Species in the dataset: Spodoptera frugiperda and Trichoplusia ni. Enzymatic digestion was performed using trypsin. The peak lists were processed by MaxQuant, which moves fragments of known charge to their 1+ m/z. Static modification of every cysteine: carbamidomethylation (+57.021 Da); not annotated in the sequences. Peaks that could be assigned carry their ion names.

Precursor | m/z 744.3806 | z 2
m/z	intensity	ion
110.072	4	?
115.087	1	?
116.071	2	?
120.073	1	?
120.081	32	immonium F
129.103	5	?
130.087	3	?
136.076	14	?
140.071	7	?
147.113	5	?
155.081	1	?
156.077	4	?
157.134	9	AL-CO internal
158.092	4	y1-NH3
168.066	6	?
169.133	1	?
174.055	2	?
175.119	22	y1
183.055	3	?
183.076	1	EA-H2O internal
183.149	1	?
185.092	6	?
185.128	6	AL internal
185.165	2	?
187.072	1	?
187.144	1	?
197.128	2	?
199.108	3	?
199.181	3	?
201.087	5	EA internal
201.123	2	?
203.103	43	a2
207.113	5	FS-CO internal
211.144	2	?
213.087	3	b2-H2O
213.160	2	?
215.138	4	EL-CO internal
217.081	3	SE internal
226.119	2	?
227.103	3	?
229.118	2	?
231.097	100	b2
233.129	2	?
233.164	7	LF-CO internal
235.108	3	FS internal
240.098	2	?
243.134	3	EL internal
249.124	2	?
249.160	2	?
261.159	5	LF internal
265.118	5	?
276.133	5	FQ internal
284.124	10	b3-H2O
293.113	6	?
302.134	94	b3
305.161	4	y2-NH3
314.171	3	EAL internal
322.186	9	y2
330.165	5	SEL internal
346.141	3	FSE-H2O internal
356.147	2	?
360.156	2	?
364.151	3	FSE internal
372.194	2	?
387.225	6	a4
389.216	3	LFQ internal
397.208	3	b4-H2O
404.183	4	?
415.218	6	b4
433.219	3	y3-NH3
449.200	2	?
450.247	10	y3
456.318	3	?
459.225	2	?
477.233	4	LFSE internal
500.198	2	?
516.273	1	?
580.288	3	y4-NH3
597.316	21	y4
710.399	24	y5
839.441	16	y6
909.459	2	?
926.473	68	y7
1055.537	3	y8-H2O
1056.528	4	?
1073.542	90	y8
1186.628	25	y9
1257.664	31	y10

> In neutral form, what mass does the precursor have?
1486.747 Da. Working: subtract the proton mass 1.00728 from the m/z, then multiply by 2.

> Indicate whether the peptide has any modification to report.
No, none to report.

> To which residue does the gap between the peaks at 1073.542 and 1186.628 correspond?
The peaks are 113.086 apart, matching leucine or isoleucine (L/I) with residue mass 113.084.

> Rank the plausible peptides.
TEALFSELFQFR
P(correct): 0.99

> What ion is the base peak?
The peak at m/z 231.097 comes from b2, that is, the first 2 residues (TE), charge 1+.

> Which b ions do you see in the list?
b2, b3 and b4.

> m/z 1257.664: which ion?
That peak, m/z 1257.664, is y10: the last 10 residues (ALFSELFQFR), charge 1+.